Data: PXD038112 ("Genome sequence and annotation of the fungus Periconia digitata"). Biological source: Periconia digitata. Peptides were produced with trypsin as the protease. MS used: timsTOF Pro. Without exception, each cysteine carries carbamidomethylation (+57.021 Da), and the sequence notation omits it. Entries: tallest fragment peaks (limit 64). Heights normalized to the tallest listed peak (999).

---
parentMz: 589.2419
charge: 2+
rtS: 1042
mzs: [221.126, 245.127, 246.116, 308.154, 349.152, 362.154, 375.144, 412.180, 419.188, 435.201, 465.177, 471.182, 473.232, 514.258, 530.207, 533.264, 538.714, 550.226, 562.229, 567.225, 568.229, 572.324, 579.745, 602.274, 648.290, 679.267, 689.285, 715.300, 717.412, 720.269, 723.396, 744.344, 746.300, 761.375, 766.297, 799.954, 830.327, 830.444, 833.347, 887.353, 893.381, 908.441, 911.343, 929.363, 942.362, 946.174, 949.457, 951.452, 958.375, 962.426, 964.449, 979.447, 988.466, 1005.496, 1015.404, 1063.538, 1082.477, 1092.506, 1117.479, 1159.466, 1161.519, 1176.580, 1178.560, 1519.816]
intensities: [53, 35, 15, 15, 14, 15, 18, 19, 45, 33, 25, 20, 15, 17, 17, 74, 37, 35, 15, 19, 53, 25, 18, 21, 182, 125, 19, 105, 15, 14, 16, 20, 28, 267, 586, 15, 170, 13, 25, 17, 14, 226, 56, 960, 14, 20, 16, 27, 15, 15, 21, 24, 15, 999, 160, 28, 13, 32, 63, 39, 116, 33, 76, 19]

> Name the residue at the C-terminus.
Arginine, symbol R.

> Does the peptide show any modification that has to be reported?
No reportable modification.

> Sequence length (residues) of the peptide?
9 residues long.

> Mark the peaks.
y(3) at 435.201 | y(4) at 550.226 | y(5) at 679.267 | y(6) at 766.297 | y(7) at 929.363 | y(7)++ at 465.177 | y(8)++ at 538.714 | b(3) at 412.180 | y(6)-NH3++ at 375.144 | y(7)-H2O at 911.343 | y(8)-NH3++ at 530.207 | a(2) at 221.126

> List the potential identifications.
1) TFYSEDMER (confidence 99%)

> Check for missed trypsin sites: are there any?
None present.

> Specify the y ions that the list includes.
y3, y4, y5, y6, y7 and y8.

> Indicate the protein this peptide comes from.
Glycoside hydrolase family 125 protein (PDIGIT_LOCUS8442, A0A9W4XW27), residues 61 to 69.

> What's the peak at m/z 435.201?
The peak at m/z 435.201 belongs to y(3), i.e. the last 3 residues (MER), charge 1+.